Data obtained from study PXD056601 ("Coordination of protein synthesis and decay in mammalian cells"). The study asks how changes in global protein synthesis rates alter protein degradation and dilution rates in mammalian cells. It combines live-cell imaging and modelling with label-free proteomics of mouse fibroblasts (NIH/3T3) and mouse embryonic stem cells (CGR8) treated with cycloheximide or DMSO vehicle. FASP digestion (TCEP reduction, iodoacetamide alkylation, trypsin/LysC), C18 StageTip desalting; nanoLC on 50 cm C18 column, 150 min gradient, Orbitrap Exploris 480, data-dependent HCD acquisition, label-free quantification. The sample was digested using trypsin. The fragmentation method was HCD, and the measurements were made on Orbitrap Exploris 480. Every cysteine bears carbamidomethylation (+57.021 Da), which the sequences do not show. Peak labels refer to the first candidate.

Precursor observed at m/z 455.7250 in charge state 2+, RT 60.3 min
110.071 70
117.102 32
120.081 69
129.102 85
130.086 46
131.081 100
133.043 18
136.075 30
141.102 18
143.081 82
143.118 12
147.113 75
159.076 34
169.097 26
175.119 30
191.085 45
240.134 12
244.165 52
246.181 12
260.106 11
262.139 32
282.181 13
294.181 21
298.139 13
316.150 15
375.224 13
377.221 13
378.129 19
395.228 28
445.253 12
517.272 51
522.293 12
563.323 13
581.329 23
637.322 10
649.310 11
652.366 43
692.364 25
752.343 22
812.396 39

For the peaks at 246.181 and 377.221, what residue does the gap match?
A gap of 131.040 fits methionine (M), residue mass 131.040.

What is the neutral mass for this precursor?
Result 909.435 Da; calc: (m/z − 1.00728) × 2.

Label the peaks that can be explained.
147.11 y1 +K, 246.18 y2 +V, 377.22 y3 +M, 563.32 y5 +SV, 692.36 y6 +E, 129.10 y1-H2O, 130.09 y1-NH3, 191.09 a2

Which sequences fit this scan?
SMESVMVK [0.90]

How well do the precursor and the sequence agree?
m/z calculated: 455.7223. Resulting error: +6.0 ppm.